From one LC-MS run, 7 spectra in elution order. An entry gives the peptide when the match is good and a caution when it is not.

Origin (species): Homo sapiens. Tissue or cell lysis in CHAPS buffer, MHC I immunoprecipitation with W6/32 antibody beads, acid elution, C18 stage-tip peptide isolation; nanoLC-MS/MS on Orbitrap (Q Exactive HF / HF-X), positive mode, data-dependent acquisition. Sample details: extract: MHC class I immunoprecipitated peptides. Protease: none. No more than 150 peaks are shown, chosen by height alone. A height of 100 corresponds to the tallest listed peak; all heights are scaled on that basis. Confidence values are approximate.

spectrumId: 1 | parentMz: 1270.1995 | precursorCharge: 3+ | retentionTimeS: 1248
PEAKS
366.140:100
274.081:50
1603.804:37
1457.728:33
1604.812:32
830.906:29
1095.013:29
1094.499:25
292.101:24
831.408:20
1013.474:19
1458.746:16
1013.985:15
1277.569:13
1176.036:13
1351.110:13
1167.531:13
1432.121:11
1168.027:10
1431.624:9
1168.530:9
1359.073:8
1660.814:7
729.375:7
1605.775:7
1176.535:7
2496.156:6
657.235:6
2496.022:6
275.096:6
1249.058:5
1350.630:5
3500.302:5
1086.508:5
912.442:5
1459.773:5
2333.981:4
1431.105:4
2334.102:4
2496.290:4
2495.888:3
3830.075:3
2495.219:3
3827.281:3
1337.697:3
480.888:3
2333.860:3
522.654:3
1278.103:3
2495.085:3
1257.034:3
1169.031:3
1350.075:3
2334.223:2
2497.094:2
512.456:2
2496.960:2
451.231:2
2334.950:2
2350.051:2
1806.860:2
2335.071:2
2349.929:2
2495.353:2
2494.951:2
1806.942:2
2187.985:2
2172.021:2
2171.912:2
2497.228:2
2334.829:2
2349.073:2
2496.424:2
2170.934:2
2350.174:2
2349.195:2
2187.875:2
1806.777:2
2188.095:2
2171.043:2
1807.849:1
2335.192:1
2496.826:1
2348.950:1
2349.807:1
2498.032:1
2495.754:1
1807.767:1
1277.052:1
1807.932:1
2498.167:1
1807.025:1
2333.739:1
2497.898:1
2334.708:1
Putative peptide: unassigned

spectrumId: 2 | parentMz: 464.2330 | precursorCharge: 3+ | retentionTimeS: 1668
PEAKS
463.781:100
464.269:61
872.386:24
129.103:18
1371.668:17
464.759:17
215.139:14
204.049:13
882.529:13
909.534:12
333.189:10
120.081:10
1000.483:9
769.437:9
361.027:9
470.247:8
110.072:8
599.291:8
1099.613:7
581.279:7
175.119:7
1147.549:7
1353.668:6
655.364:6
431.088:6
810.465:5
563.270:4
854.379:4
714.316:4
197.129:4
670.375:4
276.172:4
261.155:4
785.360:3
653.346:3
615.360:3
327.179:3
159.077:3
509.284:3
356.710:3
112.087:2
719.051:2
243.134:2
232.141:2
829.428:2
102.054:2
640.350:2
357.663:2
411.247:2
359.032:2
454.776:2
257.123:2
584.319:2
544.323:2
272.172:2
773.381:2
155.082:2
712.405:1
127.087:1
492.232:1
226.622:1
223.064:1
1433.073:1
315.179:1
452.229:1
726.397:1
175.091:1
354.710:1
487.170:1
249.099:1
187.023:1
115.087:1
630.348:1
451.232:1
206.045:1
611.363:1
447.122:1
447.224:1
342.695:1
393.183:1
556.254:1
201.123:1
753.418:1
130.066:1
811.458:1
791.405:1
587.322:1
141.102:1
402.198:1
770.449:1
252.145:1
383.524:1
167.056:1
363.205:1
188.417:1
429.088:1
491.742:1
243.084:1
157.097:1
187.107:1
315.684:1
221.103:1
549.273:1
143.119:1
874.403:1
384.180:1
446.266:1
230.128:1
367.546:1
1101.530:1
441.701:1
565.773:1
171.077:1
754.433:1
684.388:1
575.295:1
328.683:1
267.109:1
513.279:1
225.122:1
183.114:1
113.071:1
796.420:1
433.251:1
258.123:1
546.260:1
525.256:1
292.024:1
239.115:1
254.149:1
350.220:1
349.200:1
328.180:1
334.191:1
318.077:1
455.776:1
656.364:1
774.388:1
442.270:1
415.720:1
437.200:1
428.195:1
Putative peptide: unknown

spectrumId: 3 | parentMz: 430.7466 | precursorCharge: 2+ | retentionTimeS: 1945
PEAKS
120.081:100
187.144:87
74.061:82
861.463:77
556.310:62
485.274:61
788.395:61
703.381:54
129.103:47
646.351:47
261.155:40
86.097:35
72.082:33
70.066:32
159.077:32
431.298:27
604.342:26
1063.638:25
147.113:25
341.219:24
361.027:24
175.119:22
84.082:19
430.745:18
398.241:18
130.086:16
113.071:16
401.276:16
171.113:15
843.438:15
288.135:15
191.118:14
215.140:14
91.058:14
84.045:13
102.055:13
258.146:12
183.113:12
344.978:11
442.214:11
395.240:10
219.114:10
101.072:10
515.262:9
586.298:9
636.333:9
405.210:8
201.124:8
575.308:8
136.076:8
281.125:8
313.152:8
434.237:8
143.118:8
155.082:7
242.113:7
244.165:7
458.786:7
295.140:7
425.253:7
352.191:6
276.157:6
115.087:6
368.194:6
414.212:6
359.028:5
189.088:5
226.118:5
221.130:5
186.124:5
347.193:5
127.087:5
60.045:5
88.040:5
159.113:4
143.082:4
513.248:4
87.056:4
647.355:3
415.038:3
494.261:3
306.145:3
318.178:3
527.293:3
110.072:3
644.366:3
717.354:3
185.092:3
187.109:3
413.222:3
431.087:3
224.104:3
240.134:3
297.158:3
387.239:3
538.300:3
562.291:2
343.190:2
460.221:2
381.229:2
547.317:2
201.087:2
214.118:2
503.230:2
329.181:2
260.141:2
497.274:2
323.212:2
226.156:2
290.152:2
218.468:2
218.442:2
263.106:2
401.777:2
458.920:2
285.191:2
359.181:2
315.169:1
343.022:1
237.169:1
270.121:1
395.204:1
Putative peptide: TIAGISGNK
Estimated probability: 85%
Other contenders: n/a
Backbone bonds with an ion: 6 of 8
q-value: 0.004
Identified fragments: 147.11 y1; 261.16 y2; 318.18 y3; 405.21 y4; 575.31 y6; 646.35 y7; 215.14 b2; 129.10 y1-H2O; 130.09 y1-NH3; 315.17 y7-NH3²⁺; 74.06 a1; 187.14 a2; 430.75 precursor²⁺; 240.13 internal GIS-H2O; 258.15 internal GIS; 329.18 internal AGIS; 60.05 imm S; 84.08 imm K-NH3; 86.10 imm L/I; 87.06 imm N; 647.36 y7 isotope

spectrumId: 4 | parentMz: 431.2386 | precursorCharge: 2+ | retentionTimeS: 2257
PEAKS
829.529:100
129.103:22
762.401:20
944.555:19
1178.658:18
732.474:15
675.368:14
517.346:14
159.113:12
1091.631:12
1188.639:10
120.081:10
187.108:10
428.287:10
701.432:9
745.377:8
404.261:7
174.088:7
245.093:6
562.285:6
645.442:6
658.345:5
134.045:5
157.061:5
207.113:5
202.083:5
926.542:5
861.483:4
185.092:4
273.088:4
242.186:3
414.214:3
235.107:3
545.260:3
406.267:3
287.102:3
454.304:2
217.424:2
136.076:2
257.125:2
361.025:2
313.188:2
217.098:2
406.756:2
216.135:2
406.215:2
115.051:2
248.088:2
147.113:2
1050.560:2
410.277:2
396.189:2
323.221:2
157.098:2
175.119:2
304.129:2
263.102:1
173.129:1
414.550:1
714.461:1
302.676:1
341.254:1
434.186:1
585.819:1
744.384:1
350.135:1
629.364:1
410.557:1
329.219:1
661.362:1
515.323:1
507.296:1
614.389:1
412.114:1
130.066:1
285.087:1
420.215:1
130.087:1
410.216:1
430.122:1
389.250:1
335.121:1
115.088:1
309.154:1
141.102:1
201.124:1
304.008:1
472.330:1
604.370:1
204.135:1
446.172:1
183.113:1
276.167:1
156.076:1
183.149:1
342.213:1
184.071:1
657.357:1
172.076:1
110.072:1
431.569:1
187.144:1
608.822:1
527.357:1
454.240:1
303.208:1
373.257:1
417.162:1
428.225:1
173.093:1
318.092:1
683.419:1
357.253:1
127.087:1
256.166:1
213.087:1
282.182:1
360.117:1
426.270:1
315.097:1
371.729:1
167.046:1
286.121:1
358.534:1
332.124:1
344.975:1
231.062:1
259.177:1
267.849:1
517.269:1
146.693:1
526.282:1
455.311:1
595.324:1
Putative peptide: VSLKVSND
Estimated probability: 95%
Other contenders: n/a
Backbone bonds with an ion: 7 of 7
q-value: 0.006
Identified fragments: 134.05 y1; 248.09 y2; 335.12 y3; 434.19 y4; 562.29 y5; 675.37 y6; 762.40 y7; 187.11 b2; 428.29 b4; 527.36 b5; 614.39 b6; 231.06 y2-NH3; 318.09 y3-NH3; 417.16 y4-NH3; 545.26 y5-NH3; 657.36 y6-H2O; 658.35 y6-NH3; 744.38 y7-H2O; 745.38 y7-NH3; 282.18 b3-H2O; 410.28 b4-H2O; 159.11 a2; 329.22 internal SLK; 341.25 internal LKV
Probably co-isolated: NSFDPSKITRK, charge 3, m/z 431.57; its peaks: 147.11 y1; 202.08 b2; 404.26 y3; 517.35 y4; 645.44 y5; 732.47 y6; 829.53 y7; 944.56 y8; 1178.66 y10

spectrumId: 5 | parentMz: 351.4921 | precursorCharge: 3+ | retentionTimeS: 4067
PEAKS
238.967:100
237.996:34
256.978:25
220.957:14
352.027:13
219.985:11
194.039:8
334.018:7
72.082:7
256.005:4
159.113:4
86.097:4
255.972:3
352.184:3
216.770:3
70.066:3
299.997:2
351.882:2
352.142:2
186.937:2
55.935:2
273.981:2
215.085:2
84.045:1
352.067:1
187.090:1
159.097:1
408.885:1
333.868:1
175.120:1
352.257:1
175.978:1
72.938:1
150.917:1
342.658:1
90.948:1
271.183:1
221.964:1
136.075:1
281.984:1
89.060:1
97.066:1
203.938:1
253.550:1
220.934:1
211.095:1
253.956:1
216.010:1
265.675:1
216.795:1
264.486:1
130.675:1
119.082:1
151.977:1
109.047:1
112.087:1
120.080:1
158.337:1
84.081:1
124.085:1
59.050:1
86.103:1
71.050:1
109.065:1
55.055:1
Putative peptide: none found

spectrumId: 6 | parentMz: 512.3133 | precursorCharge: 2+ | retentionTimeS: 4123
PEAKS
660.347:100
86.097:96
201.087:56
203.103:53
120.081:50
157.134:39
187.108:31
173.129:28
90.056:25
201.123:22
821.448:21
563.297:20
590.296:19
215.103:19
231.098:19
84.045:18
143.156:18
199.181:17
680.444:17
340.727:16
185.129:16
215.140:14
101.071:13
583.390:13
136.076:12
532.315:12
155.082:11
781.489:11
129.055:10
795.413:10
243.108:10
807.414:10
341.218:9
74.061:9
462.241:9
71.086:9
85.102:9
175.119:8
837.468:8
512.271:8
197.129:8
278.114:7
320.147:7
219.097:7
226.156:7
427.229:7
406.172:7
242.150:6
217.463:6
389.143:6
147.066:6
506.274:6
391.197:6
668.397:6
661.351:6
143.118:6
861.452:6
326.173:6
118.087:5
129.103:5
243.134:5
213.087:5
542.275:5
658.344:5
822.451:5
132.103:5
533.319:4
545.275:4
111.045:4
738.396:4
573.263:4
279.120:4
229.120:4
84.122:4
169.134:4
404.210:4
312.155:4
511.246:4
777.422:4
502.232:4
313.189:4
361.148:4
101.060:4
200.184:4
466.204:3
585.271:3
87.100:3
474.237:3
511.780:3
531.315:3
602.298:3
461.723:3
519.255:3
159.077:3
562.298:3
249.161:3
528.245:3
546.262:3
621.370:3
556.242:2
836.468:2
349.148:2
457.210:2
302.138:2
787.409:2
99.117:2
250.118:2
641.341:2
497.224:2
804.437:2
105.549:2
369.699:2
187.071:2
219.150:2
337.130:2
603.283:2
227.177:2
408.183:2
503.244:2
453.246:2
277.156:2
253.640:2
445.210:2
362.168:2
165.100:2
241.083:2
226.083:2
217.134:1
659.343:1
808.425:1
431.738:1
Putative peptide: no peptide assigned
Part of the spectrum fits: DVFPGPSFR, charge 2, m/z 511.26; its peaks: 175.12 y1; 215.10 b2; 362.17 b3; 506.27 y4; 563.30 y5; 660.35 y6; 807.41 y7

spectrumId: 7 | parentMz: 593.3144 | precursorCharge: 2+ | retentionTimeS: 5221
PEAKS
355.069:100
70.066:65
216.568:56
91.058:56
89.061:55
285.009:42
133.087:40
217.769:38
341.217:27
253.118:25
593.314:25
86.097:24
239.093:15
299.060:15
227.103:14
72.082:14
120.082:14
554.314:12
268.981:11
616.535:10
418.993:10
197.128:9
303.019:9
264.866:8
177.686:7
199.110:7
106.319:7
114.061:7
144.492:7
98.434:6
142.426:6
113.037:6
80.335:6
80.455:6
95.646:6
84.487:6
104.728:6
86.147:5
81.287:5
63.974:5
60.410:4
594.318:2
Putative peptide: unidentified